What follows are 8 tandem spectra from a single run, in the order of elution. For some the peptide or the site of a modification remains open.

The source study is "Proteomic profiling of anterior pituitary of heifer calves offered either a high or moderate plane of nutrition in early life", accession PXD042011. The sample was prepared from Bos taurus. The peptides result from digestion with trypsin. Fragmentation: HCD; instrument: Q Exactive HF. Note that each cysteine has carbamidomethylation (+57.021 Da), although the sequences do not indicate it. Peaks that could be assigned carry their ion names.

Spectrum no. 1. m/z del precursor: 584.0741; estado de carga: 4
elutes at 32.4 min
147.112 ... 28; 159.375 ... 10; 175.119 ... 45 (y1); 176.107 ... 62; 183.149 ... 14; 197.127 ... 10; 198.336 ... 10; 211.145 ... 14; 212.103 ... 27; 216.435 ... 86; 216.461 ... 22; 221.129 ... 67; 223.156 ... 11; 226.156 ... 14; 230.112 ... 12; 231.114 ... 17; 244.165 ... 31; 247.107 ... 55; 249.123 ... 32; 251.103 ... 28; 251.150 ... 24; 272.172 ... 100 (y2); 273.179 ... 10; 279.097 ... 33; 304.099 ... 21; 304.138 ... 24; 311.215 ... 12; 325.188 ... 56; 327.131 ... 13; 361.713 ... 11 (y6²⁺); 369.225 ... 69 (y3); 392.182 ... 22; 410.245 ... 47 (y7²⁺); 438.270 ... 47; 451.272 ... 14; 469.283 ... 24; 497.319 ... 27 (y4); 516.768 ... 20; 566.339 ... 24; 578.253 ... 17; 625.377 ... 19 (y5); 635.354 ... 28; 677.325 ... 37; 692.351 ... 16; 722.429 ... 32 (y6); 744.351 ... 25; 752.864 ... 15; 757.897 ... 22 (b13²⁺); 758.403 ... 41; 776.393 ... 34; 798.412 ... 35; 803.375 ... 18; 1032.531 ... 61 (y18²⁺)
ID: RIIASLADRPYEEPPQKPPR - strong, 90%

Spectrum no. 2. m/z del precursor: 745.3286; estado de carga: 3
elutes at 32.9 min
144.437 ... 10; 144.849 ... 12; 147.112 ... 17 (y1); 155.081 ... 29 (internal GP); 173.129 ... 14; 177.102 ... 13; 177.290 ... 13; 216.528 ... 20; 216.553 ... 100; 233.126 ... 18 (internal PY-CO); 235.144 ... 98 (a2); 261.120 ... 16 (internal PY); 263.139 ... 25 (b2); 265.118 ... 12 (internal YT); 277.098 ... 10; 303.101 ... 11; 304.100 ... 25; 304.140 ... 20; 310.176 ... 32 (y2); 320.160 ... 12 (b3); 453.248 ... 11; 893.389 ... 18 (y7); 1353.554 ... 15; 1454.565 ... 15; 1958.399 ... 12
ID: VYGPYTVTNCGEHDTTEYK - strong, 90%

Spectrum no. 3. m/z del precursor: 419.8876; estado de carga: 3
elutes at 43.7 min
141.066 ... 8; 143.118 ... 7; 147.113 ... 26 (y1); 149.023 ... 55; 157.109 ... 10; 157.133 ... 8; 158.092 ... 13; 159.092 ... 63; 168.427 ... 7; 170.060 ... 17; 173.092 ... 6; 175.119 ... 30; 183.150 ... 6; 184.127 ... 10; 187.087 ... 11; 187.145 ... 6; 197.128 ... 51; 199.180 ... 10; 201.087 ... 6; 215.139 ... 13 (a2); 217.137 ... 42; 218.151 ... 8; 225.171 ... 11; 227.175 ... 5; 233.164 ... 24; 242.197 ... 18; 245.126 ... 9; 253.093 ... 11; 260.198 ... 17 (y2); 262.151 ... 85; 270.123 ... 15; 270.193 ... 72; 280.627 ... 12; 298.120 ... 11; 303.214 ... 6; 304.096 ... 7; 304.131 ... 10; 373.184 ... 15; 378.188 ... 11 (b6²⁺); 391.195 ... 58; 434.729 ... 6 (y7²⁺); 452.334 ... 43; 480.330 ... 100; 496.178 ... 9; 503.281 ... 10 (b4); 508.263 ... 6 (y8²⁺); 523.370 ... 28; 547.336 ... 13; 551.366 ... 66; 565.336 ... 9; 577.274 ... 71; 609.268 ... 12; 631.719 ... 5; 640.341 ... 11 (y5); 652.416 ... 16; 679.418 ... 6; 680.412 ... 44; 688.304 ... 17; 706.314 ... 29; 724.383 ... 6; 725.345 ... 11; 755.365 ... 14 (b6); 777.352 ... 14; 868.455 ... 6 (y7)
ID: ELFLDHNELK - strong, 90%

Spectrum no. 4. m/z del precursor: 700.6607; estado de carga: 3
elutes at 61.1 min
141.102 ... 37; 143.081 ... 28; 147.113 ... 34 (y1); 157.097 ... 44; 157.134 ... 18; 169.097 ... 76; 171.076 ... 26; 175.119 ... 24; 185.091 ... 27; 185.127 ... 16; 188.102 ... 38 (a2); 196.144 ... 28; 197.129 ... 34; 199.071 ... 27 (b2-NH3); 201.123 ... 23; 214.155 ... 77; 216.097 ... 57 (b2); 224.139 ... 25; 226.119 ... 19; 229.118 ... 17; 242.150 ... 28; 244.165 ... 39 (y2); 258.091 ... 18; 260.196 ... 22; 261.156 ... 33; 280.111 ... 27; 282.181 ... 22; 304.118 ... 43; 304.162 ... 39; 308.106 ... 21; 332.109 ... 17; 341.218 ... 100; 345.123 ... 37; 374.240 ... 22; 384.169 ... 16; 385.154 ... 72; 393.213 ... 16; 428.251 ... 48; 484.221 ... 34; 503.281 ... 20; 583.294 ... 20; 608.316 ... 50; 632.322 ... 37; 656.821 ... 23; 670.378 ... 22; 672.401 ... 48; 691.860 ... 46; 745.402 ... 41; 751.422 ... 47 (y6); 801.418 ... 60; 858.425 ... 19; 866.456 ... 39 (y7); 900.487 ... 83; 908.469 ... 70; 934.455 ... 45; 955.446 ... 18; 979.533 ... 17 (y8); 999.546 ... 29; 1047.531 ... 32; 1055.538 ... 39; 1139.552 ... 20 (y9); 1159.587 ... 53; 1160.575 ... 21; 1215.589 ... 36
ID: NTAGINCETCIDGFFRPK - strong, 90%
Probable co-eluting peptide: QICVVMLESPPK, 2+, precursor 700.87. Ions: b2 242.150, y3 341.218, y4 428.251, y6 670.378, y7 801.418, y8 900.487, y9 999.546, y10 1159.587

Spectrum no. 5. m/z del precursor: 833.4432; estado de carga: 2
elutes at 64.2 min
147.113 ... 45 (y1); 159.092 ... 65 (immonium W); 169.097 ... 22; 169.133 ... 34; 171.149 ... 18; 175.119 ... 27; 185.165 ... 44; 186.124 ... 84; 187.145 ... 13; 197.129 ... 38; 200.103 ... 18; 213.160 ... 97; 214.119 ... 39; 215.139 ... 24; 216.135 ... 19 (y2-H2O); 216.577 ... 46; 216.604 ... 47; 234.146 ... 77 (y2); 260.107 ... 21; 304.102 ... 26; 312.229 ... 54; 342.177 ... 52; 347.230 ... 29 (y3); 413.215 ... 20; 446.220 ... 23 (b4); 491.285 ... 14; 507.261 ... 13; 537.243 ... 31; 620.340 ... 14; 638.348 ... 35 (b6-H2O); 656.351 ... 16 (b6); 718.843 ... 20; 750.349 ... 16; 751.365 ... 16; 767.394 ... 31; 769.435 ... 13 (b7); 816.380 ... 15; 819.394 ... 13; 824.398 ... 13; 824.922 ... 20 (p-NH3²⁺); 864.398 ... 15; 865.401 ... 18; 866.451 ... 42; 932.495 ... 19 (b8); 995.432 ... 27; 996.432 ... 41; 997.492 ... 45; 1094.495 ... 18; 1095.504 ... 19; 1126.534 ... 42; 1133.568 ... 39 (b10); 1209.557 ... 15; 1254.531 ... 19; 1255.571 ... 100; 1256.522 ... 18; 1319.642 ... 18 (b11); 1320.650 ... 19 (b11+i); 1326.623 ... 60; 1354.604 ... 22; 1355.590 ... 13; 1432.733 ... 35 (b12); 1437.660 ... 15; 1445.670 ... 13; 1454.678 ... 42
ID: AMSRPILYSNWLSK - very strong, 99%
Probable co-eluting peptide: LVVVCVMNNVTCTR, 2+, precursor 832.92. Ions: y1 175.119, b2 213.160, b3 312.229, y4 537.243, y6 750.349, y7 864.398, y8 995.432, y10 1254.531

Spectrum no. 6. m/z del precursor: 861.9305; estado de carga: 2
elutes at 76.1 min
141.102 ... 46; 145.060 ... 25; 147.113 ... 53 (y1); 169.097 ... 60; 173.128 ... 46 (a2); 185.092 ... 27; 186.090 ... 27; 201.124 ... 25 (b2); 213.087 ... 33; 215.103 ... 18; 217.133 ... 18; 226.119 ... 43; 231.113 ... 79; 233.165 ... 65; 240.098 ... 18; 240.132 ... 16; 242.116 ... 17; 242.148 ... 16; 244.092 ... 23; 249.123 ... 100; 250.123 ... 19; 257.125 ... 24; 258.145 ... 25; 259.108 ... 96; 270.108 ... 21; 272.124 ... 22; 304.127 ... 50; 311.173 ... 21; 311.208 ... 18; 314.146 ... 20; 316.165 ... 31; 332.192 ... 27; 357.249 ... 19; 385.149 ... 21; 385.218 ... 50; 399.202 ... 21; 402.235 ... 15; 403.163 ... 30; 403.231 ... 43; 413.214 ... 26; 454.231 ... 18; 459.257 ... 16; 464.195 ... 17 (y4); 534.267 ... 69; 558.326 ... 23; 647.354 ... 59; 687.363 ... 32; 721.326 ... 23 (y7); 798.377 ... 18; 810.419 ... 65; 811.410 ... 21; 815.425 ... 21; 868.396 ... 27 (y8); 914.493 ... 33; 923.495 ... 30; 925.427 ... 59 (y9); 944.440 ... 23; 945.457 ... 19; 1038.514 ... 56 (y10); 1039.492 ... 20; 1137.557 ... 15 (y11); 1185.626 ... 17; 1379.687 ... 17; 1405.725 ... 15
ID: SIEQQVLGFSGLSDDK - very strong, 99%
Probable co-eluting peptide: AGGAGVPAFYTSTGYGTLVQEGGSPIK, 3+, precursor 862.43. Ions: b4 257.125, b5 314.146, y3 357.249, b6 413.214, y6 558.326, y7 687.363, y8 815.425, y9 914.493, y14 1405.725

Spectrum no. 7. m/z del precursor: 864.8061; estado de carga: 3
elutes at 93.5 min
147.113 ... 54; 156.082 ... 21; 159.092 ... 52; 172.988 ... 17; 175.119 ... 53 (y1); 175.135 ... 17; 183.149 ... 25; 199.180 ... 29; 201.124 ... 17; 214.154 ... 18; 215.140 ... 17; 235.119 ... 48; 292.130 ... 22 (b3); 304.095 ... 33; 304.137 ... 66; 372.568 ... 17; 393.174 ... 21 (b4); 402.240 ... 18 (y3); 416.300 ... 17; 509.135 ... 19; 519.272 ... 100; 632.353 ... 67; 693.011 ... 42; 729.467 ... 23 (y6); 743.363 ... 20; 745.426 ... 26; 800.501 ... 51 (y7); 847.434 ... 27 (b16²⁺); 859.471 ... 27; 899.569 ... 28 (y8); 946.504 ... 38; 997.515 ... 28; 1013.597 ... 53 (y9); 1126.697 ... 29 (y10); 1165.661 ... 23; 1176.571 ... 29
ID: SGFTPLHIAAHYGNINVATLLLNR - strong, 90%

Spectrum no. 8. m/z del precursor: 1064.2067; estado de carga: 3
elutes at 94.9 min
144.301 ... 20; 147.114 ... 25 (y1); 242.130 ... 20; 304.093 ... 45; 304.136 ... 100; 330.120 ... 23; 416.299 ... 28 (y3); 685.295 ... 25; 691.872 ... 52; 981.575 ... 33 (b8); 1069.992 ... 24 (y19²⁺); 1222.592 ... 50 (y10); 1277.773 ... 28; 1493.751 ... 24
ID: LRELENLIANLGTGDEMVTDQAFEDRLK - weak, 60%